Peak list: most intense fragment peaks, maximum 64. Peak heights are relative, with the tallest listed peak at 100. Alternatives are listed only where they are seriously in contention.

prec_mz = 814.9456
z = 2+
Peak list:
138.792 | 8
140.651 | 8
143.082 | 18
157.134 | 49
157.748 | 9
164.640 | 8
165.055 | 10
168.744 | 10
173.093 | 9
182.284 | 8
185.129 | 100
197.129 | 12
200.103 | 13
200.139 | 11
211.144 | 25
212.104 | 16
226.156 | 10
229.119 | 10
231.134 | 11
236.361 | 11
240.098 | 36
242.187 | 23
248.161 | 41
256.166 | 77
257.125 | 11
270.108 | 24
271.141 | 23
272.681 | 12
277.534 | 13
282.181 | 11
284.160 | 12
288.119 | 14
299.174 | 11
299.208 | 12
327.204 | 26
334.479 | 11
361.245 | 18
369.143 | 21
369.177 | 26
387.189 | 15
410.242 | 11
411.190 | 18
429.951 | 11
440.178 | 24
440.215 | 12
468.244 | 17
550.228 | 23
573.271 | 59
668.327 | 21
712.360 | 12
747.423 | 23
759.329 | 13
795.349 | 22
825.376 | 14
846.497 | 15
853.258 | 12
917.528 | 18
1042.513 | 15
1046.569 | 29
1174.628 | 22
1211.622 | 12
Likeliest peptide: ALAAQQEAVDATVIKT
How sure: 0.99
Modifications: none | Error: -0.9 ppm | Matched intensity: 44% | Bonds covered: 10 of 15 | Source protein: Vacuolar H ATPase (vha-20, Q9XTY9) | Protein's organism: Caenorhabditis elegans | Observed mass: 1627.877 Da | Order taken from the database: A1-L2, D10-V13, K15-T16
Peaks accounted for: y2 +KT (248.161), y3 +I (361.245), y7 (747.423), y8 +V (846.497), y9 +A (917.528), y10 +E (1046.569), y11 +Q (1174.628), b2 +AL (185.129), b3 +A (256.166), b4 +A (327.204), b7 +QQE (712.360), y2-NH3 (231.134), a2 (157.134), a4 (299.208), internal DAT-H2O (270.108), internal AAQ (271.141), internal DAT (288.119), internal VDAT (387.189)

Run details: The sample is from Caenorhabditis elegans. Recorded for this sample: strain: syp-4::ha(ie29); gfp::cosa-1(meIs8); genotype: HA-tagged SYP-4, GFP-tagged COSA-1; material: meiotic nuclei from germline; time: young adult (48 hours after L1); medium: peptone-enriched nematode growth medium with E. coli OP50; treatment: bait: anti-HA antibody (SYP-4::HA); extract: anti-HA immunoprecipitation, in-gel digestion. Protein digestion was performed with chymotrypsin.